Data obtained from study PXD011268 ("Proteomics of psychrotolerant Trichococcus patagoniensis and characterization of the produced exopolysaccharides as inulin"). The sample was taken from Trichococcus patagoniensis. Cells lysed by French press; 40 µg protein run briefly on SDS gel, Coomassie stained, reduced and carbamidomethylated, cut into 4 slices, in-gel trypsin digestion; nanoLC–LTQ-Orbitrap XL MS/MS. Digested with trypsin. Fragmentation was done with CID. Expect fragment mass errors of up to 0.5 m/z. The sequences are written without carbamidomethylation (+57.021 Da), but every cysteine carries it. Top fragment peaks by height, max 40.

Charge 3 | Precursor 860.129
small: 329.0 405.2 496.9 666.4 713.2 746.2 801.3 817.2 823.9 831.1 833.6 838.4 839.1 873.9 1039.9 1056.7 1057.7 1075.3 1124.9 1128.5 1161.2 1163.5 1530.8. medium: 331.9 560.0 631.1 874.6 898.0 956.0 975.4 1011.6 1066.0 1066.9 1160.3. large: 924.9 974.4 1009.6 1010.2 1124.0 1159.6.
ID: M[Oxidation]LADLAVTDAAAFTAVAEQ[Deamidated]AKAALAK
Conf.: low
Measured neutral mass: 2577.365 Da
Peak identities: {"331.9": "b(3)", "560.0": "b(5)", "631.1": "b(6)", "746.2": "y(15)++", "801.3": "y(8)", "817.2": "y(17)++", "831.1": "b(8)", "874.6": "y(18)++", "924.9": "y(19)++", "974.4": "y(20)++", "1010.2": "y(21)++", "1124.0": "y(23)++", "1159.6": "y(24)++"}